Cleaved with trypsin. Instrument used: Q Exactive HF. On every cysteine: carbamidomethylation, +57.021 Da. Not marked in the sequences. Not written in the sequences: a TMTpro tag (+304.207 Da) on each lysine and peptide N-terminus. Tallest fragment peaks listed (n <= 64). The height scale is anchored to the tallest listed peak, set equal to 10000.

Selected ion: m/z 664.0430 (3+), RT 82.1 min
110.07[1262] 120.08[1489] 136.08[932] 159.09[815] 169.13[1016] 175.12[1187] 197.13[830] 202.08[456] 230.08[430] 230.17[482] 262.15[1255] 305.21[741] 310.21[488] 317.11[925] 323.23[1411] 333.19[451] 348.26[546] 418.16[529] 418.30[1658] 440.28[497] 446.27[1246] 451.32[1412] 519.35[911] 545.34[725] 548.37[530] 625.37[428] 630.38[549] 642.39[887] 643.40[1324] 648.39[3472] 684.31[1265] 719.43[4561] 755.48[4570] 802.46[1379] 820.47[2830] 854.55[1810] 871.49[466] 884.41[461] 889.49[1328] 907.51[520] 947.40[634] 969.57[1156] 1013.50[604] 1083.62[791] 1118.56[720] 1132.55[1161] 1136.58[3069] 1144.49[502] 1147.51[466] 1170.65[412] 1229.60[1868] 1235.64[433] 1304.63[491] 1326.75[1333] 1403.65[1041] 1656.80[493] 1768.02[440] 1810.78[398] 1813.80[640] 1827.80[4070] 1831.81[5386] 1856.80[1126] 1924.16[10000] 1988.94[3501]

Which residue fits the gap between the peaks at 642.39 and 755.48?
Difference 113.09, in line with leucine or isoleucine (L/I) (residue mass 113.08).

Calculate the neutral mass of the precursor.
1989.107 Da, from (m/z − 1.00728) × 3.

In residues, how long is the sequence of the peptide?
It has 16 residues.

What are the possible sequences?
* ITEATSNDVLPVLTGR	0.99

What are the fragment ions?
y1	175.12
cleaved tag	305.21
int VLP	310.21
int SND	317.11
y3	333.19
int TSND	418.16
b1	418.30
y4	446.27
b2	519.35
y5	545.34
y6-NH3	625.37
b3-H2O	630.38
y6	642.39
b3	648.39
b4	719.43
y7	755.48
b5-H2O	802.46
b5	820.47
y8	854.55
b6-H2O	889.49
b6	907.51
y9	969.57
y10	1083.62
b8-H2O	1118.56
b8	1136.58
y11	1170.65
b9	1235.64

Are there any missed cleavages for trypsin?
It has none.